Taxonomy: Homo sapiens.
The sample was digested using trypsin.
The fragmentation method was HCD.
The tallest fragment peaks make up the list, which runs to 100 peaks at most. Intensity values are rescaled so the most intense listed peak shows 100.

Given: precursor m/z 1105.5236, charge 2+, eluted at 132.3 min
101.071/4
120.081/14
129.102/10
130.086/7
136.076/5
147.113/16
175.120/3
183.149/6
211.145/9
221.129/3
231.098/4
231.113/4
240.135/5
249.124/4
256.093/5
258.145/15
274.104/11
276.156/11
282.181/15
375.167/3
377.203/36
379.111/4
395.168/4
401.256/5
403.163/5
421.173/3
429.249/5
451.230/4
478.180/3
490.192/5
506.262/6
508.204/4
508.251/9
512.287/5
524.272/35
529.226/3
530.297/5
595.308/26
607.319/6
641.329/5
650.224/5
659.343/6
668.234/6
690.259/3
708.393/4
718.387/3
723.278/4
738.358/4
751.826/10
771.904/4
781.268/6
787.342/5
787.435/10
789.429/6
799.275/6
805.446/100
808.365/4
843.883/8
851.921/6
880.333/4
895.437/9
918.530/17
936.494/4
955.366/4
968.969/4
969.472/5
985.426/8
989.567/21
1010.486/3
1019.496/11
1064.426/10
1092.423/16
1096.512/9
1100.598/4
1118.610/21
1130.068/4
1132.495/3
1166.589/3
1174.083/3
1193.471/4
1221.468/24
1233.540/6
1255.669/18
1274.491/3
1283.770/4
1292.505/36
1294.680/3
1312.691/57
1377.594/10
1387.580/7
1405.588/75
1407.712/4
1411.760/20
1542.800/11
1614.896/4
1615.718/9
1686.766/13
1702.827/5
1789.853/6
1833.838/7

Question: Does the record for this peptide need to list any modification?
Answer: Yes, modified as follows: carbamidomethylation on C6 and deamidation on Q19.

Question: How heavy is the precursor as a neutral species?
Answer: By the relation M = (m/z − 1.00728) × 2, M is 2209.033 Da.

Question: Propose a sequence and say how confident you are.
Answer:
* GDTFSC[Carbamidomethyl]MVGHEALPLAFTQ[Deamidated]K [very strong]

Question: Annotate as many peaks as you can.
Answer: 120.081 imm. F | 129.102 y1-H2O | 130.086 y1-NH3 | 147.113 y1 | 183.149 int LP-CO | 211.145 int LP | 221.129 int TF-CO | 231.098 int TQ[Deamidated] | 231.113 int TF-H2O | 249.124 int TF | 256.093 b3-H2O | 258.145 y2-H2O | 274.104 b3 | 276.156 y2 | 282.181 int ALP | 377.203 y3 | 379.111 int SC[Carbamidomethyl]M | 395.168 int GHEA | 403.163 b4-H2O | 421.173 b4 | 429.249 int PLAF | 451.230 int HEAL | 478.180 int SC[Carbamidomethyl]MV | 490.192 b5-H2O | 506.262 y4-H2O | 508.204 b5 | 524.272 y4 | 530.297 int PLAFT | 595.308 y5 | 650.224 b6-H2O | 659.343 int PLAFTQ[Deamidated] | 668.234 b6 | 708.393 y6 | 751.826 b14(2+) | 771.904 y14(2+) | 781.268 b7-H2O | 787.435 y7-H2O | 799.275 b7 | 805.446 y7 | 808.365 b15(2+) | 843.883 b16(2+) | 851.921 y15(2+) | 880.333 b8-H2O | 895.437 y16(2+) | 918.530 y8 | 955.366 b9 | 968.969 y17(2+) | 969.472 y17(2+) M+1 | 989.567 y9 | 1010.486 y18-H2O(2+) | 1019.496 y18(2+) | 1064.426 a10 | 1092.423 b10 | 1096.512 precursor-H2O(2+) | 1100.598 y10-H2O | 1118.610 y10 | 1193.471 a11 | 1221.468 b11 | 1255.669 y11 | 1274.491 b12-H2O | 1292.505 b12 | 1294.680 y12-H2O | 1312.691 y12 | 1377.594 a13 | 1387.580 b13-H2O | 1405.588 b13 | 1411.760 y13 | 1542.800 y14 | 1615.718 b15 | 1686.766 b16 | 1702.827 y15 | 1789.853 y16 | 1833.838 b17

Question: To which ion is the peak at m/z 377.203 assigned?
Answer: Peak m/z 377.203 -> y3: the last 3 residues (TQK), charge 1+.

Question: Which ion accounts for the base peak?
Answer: The m/z 805.446 peak is y7, meaning the last 7 residues (PLAFTQK), charge 1+.